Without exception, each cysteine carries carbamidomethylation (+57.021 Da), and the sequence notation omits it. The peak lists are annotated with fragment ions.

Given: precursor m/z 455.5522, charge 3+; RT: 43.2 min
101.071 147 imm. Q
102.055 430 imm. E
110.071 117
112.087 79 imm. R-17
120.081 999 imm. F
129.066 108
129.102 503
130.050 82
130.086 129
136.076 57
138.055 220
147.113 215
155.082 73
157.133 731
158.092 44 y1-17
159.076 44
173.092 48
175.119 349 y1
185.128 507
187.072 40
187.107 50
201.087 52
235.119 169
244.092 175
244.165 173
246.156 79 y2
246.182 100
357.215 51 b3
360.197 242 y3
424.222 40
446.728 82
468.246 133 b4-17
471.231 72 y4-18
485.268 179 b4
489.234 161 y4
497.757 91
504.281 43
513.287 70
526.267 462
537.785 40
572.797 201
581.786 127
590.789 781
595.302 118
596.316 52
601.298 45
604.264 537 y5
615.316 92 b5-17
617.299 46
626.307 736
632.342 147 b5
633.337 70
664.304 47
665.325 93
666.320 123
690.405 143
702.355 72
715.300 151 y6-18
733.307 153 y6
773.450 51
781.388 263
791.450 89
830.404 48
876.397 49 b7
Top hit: KLDQFEDENAR
Confidence: 0.99
Modified residues: none
Intensity explained: 35%
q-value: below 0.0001
Precursor neutral mass: 1363.635 Da
Order taken from the database: K1-D3

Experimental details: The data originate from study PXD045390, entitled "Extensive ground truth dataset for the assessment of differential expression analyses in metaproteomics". Digested with trypsin. MS/MS on Orbitrap Exploris 480, fragmentation by HCD.